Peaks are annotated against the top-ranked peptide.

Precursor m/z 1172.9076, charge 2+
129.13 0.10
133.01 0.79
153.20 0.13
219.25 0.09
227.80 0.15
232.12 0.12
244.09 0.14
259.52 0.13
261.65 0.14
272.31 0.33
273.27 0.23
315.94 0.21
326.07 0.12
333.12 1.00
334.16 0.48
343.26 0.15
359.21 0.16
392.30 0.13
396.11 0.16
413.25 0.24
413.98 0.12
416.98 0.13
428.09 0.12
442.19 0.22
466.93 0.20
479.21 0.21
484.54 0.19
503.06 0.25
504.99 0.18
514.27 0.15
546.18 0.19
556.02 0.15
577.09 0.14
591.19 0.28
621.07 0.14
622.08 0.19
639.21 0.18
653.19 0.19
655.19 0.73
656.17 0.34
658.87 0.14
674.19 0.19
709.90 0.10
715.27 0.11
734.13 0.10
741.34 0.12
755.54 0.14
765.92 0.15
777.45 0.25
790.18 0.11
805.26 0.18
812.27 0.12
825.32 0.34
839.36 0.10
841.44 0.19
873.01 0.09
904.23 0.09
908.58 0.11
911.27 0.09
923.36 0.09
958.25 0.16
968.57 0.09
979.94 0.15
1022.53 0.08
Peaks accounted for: 392.30 y3 +NMK; 479.21 y4 +S; 639.21 y5 +C[+57.0215]; 825.32 y6 +W; 333.12 b3 +TAC[+57.0215]
Interpretation: TAC[+57.0215]GDC[+57.0215]TSGSSEC[+57.0215]M[+15.9949]WC[+57.0215]SNMK
Confidence: 90%
PTMs: carbamidomethylation on C3, carbamidomethylation on C6, carbamidomethylation on C13, oxidation on M14 and carbamidomethylation on C16 | Elemental formula: C87H137N27O37S6 | Calculated mass: 2343.7993 Da | Error: +0.6 ppm | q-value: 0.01 | Stretches of unproven order: T1-C3, G4-M14, N18-K20

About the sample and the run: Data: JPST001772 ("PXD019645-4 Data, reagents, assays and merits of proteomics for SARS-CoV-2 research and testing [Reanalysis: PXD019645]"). Cell lysates digested, fractionated, analysed by LC-MS/MS on an Orbitrap Fusion Lumos. The digesting enzyme was trypsin. These spectra were measured on Orbitrap Fusion Lumos. Fragment m/z values are accurate only to about 0.5.